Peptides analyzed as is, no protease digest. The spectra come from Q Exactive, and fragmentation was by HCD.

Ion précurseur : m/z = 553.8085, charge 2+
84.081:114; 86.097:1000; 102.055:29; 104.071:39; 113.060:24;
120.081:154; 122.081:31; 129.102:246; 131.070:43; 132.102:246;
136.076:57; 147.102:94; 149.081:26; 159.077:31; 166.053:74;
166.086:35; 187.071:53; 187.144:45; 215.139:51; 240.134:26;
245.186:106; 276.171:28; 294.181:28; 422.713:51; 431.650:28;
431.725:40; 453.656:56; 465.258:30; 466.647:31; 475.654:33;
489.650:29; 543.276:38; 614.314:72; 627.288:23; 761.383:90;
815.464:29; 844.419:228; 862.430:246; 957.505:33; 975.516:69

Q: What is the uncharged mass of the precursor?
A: (m/z − 1.00728) × 2 = 1105.602 Da.

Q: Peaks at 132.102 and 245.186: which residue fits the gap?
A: The match is leucine or isoleucine (L/I): gap 113.084, residue mass 113.084.

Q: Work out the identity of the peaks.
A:
132.102	y1
245.186	y2
543.276	b5
614.314	b6
761.383	b7
862.430	b8
975.516	b9
240.134	b2-H2O
844.419	b8-H2O
422.713	b8-H2O(2+)
957.505	b9-H2O
159.077	GE-CO internal
187.071	GE internal
187.144	TI-CO internal
215.139	TI internal
84.081	imm K-NH3
86.097	imm L/I
102.055	imm E
120.081	imm F

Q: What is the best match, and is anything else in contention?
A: KEVGEAFTIL
Reliability: 99%

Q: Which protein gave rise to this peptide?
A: DnaJ homolog subfamily C member 7 (DNAJC7, Q99615), residues 429 to 438.

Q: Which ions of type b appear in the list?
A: b5, b6, b7, b8 and b9.

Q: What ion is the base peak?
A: The identity of the m/z 86.097 peak is imm L/I: the immonium ion of leucine or isoleucine.

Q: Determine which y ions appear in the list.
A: y1 and y2.